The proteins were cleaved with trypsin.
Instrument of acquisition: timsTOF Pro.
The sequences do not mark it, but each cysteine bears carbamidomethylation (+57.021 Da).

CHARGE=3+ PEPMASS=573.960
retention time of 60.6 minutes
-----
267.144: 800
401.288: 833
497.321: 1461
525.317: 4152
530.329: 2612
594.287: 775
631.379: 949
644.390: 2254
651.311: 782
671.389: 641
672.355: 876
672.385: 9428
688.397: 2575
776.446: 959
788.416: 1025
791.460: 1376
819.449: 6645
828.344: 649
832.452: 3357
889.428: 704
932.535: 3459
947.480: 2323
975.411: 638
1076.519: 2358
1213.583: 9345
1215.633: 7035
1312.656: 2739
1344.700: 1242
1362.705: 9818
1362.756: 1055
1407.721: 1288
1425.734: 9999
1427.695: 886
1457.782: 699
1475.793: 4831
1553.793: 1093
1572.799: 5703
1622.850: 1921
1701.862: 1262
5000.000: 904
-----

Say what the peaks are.
y3 = 401.288 | y4 = 530.329 | y5 = 631.379 | y6 = 688.397 | y8 = 832.452 | y9 = 947.480 | y10 = 1076.519 | y11 = 1213.583 | y12 = 1312.656 | y13-H2O = 1407.721 | y13 = 1425.734 | y14 = 1572.799

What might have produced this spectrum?
FFIVHEDGSGTELLR (confidence 99%)

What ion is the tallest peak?
The identity of the m/z 1425.734 peak is y13: the last 13 residues (IVHEDGSGTELLR), charge 1+.